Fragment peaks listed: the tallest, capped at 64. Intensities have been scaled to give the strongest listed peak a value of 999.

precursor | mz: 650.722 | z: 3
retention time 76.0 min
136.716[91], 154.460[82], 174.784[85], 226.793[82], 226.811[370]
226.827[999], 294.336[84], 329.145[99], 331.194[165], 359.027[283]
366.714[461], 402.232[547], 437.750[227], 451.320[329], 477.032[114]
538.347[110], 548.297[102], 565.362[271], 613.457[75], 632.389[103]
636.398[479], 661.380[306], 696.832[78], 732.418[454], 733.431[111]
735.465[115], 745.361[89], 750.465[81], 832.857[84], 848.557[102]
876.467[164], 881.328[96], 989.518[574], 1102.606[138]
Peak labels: y1 451.320, y2 565.362, y3 636.398, y4 735.465, y5 848.557, b2 548.297, b3 661.380, b4 732.418, b7 989.518, b8 1102.606, internal AAAD 329.145
Likeliest peptide: [TMTpro]-DQLAAADIIVANK[TMTpro] (prob. 0.99)
Calculated monoisotopic mass: 1949.1443 Da; Share of listed intensity explained: 39%; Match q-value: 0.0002; Order taken from the database: D1-Q2, A5-D7

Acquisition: Digest: trypsin. The mass spectrometer used for acquisition was Orbitrap Fusion Lumos.